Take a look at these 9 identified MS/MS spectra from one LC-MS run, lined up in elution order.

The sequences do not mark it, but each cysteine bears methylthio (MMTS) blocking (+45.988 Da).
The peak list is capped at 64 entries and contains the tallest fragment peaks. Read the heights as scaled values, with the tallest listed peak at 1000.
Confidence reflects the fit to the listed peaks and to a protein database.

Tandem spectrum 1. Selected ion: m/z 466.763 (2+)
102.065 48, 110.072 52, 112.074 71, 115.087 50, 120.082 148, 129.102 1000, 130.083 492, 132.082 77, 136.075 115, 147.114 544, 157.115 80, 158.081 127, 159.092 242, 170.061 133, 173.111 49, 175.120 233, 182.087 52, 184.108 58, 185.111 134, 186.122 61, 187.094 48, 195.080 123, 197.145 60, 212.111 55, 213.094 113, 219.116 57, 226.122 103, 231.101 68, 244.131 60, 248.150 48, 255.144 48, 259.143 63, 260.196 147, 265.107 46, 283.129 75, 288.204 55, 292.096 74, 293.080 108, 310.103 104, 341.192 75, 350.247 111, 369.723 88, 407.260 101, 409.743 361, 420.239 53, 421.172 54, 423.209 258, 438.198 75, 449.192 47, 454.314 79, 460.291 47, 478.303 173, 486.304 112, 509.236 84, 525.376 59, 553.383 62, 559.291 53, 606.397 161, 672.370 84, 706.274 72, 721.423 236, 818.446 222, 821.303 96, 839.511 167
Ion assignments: 120.08 immonium F, 129.10 y1-H2O, 147.11 y1, 184.11 a2, 195.08 b2-NH3, 260.20 y2, 310.10 b3-NH3, 407.26 y3, 409.74 y7 2+, 438.20 b4-NH3, 460.29 y4-H2O, 478.30 y4, 509.24 b5-NH3, 559.29 internal PDKAF, 606.40 y5, 672.37 internal PDKAFL, 721.42 y6
Assignment: NPDKAFLK - 99%
Mods: none; Calculated mass: 931.5127 Da

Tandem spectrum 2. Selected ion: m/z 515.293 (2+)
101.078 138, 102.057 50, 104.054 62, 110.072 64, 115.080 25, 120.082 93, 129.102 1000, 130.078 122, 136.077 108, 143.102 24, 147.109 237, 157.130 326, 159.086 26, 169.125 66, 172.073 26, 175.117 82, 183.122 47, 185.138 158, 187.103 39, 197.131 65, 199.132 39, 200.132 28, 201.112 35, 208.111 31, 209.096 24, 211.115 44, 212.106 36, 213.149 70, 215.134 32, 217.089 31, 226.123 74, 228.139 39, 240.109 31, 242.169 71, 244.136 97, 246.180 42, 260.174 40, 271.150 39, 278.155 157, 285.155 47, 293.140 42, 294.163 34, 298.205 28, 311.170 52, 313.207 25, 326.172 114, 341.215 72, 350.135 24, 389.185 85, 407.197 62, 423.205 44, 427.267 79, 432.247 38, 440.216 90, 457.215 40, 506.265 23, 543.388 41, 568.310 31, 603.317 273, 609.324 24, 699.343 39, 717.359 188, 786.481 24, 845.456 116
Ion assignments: 102.06 immonium E, 104.05 immonium M, 129.10 y1-H2O, 278.16 y2, 311.17 internal NPV, 326.17 internal PVE, 389.19 y3-H2O, 407.20 y3, 427.27 b4, 440.22 internal NPVE, 457.22 internal PVEM, 506.27 y4, 603.32 y5, 699.34 y6-H2O, 717.36 y6, 845.46 y7
Assignment: ALKNPVEMK - 99%
Mods: none; Calculated mass: 1028.5689 Da

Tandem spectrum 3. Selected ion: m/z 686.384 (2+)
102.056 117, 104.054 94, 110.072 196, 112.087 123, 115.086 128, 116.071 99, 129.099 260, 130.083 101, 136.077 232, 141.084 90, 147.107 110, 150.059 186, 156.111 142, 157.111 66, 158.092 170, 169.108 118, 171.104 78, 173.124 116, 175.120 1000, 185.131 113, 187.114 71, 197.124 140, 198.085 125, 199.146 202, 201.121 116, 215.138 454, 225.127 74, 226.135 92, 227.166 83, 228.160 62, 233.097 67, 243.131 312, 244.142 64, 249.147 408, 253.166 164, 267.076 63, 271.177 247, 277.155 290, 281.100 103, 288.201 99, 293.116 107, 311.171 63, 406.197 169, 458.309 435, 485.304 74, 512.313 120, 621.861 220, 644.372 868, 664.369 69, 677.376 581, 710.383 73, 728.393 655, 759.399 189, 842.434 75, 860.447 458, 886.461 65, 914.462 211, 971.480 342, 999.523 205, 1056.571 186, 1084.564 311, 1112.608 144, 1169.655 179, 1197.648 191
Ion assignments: 102.06 a1, 112.09 immonium R-NH3, 158.09 y1-NH3, 175.12 y1, 215.14 a2, 243.13 b2, 271.18 y2-NH3, 288.20 y2, 458.31 y4, 621.86 y11 2+, 644.37 y6, 677.38 precursor-H2O 2+, 710.38 b6-H2O, 728.39 b6, 759.40 y7, 842.43 y8-H2O, 860.45 y8, 886.46 a8, 914.46 b8, 971.48 b9, 999.52 y9-NH3, 1056.57 a10, 1084.56 b10, 1112.61 y10-NH3, 1169.66 a11, 1197.65 b11
Assignment: ELLRTDGEGILR - 99%
Mods: none; Calculated mass: 1370.7518 Da

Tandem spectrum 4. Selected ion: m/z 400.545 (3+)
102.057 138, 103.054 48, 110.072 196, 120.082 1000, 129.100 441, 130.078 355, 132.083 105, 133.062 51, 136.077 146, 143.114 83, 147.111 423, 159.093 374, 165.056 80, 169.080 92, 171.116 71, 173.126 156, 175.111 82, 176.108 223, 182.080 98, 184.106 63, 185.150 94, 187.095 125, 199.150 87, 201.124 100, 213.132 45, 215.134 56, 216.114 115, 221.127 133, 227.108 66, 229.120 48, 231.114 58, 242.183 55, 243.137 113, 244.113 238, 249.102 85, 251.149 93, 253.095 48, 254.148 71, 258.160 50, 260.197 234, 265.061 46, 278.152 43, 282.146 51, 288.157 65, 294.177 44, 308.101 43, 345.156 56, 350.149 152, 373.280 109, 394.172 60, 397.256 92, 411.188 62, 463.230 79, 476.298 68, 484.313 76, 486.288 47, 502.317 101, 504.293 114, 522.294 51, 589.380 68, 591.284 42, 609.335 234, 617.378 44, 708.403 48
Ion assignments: 110.07 immonium H, 120.08 immonium F, 147.11 y1, 159.09 immonium W, 221.13 a2, 231.11 b2-H2O, 260.20 y2, 278.15 a3, 345.16 internal TGW, 397.26 y3, 463.23 internal PDHL, 591.28 b5, 609.34 y5, 708.40 y6
Assignment: FTGWVPDHLK - 95%
Mods: none; Calculated mass: 1198.6135 Da

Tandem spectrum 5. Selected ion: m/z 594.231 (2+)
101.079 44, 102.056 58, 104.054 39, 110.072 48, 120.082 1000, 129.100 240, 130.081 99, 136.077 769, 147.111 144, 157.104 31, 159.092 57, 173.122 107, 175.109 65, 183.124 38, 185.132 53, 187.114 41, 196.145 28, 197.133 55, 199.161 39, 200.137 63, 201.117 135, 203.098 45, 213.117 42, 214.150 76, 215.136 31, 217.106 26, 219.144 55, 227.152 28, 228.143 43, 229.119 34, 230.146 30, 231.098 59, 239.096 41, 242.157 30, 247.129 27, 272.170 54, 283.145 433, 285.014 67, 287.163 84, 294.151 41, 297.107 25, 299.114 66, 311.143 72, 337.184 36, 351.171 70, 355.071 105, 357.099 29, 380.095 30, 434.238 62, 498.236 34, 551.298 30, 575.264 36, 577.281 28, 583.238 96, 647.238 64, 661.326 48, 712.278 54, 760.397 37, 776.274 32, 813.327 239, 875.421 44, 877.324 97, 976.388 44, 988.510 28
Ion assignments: 102.06 immonium E, 104.05 immonium M, 120.08 immonium F, 136.08 immonium Y, 147.11 y1, 231.10 internal TE, 283.15 a2, 294.15 y2, 311.14 b2, 351.17 y3, 380.10 internal TEC, 434.24 y4-CH4SO, 498.24 y4, 583.24 y5-CH4SO, 647.24 y5, 712.28 y6-CH4SO, 776.27 y6, 813.33 y7-CH4SO, 877.32 y7, 976.39 y8-CH4SO
Assignment: FYTECFGM(ox)K - 99%
Mods: oxidation on M8; Calculated mass: 1186.4497 Da

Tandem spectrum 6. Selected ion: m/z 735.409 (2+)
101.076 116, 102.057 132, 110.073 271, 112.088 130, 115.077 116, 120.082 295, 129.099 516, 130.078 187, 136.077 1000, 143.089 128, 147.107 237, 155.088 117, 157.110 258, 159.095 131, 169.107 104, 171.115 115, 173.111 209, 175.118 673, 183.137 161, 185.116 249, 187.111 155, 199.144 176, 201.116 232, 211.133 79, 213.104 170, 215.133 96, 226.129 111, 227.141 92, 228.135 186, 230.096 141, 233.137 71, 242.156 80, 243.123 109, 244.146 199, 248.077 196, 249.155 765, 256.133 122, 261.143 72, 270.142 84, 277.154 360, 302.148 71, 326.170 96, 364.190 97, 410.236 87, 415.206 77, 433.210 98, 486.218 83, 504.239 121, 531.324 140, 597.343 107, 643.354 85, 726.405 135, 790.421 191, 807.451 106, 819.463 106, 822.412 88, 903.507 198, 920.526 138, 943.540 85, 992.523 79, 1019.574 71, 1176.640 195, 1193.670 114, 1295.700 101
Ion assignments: 112.09 immonium R-NH3, 120.08 immonium F, 136.08 immonium Y, 157.11 y1-H2O, 175.12 y1, 277.15 b2, 364.19 b3, 433.21 b4-H2O, 597.34 y10 2+, 643.35 y5-NH3, 726.41 precursor-H2O 2+, 790.42 y6-NH3, 807.45 y6, 903.51 y7-NH3, 920.53 y7, 1176.64 y10-NH3, 1193.67 y10, 1295.70 b11
Assignment: YLSSVLFETVRR - 90%
Mods: none; Calculated mass: 1468.8038 Da

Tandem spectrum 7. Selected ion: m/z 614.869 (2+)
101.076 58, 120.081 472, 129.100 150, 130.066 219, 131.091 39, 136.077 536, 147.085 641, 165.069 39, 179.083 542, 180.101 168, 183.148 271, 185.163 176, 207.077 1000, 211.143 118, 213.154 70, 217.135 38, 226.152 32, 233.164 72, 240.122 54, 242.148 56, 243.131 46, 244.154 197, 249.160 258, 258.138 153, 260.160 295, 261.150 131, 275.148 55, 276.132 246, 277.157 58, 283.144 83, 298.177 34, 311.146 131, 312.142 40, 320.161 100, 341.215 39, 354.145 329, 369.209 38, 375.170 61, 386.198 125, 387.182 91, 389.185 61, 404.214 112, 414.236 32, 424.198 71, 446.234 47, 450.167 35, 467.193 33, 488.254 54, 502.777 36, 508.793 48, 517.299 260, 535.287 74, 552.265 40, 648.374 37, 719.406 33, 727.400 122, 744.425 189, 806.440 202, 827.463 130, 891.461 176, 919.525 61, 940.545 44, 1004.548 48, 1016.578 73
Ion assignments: 120.08 immonium F, 185.16 a2, 508.79 y10 2+, 535.29 y5, 648.37 y6, 719.41 y7, 806.44 y8, 919.53 y9, 1016.58 y10
Assignment: VLPLSAISGFPK - 90%
Mods: none; Calculated mass: 1227.7227 Da; From protein: Probable 6-phosphogluconolactonase (KY290_028054, A0ABQ7UIM3)

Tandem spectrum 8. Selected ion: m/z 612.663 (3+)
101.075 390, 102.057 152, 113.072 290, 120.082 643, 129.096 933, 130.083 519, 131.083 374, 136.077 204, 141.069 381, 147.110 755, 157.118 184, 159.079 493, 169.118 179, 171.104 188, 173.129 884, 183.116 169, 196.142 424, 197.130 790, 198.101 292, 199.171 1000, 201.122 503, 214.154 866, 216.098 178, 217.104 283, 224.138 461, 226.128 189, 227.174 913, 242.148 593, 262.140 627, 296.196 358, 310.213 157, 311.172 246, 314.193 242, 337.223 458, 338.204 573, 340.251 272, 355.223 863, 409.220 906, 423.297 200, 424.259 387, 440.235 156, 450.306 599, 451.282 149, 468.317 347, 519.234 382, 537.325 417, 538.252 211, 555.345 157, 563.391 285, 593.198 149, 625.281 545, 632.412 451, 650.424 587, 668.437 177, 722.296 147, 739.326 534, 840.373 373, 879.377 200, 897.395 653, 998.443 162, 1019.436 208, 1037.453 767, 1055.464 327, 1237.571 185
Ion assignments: 120.08 immonium F, 173.13 internal LS-CO, 201.12 internal LS, 214.15 a2, 216.10 internal TN, 224.14 b2-H2O, 227.17 internal LL, 242.15 b2, 262.14 y2, 337.22 b3-H2O, 338.20 b3-NH3, 450.31 b4-H2O, 468.32 b4, 519.23 y10-H2O 2+, 538.25 y4, 563.39 b5-H2O, 625.28 y5, 650.42 b6-H2O, 668.44 b6, 722.30 y6-NH3, 739.33 y6, 840.37 y7, 879.38 y8-H2O, 897.40 y8, 998.44 y9, 1037.45 y10-H2O, 1055.46 y10, 1237.57 y12-H2O
Assignment: QLLLLSLGTGTNSEFDK - 99%
Mods: none; Calculated mass: 1834.9676 Da

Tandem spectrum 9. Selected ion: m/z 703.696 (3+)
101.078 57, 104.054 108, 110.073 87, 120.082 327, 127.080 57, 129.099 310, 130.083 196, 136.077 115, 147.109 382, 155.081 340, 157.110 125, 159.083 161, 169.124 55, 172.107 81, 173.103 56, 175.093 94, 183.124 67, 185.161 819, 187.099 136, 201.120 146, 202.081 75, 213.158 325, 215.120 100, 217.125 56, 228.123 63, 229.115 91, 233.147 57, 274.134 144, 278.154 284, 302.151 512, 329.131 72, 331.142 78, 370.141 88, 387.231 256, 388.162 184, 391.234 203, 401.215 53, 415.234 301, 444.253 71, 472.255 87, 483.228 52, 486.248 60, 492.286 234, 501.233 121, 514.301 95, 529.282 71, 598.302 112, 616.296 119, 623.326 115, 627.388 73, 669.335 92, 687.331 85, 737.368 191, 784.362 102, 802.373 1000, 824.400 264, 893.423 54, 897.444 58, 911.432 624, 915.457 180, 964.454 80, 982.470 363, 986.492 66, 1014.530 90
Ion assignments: 104.05 immonium M, 120.08 immonium F, 185.16 a2, 202.08 internal GGS, 213.16 b2, 278.15 y2, 302.15 internal PGF, 391.23 y3, 415.23 internal LPGF, 472.26 internal PGFLG, 483.23 y9-NH3 2+, 492.29 y4, 514.30 b5, 623.33 y5, 627.39 b6, 737.37 y6, 824.40 y7, 893.42 y8-H2O, 911.43 y8, 964.45 y9-H2O, 982.47 y9, 1014.53 b11
Assignment: VLPGFLGGSADLASSNMTLMK - 99%
Mods: none; Calculated mass: 2108.0646 Da

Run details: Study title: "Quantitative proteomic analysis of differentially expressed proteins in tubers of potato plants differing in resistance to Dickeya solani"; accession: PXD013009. The sample comes from Solanum tuberosum. Lyophilized tuber tissue solubilized in ammonium bicarbonate/SDS, acetone precipitated, Lys-C and trypsin digested; nanoACQUITY BEH C18 nano-LC (5-35% acetonitrile, 180 min) coupled to Q Exactive, data-dependent MS/MS. Experimental condition: material: tuber tissue. Peptides were generated by digestion with trypsin. The data come from Q Exactive.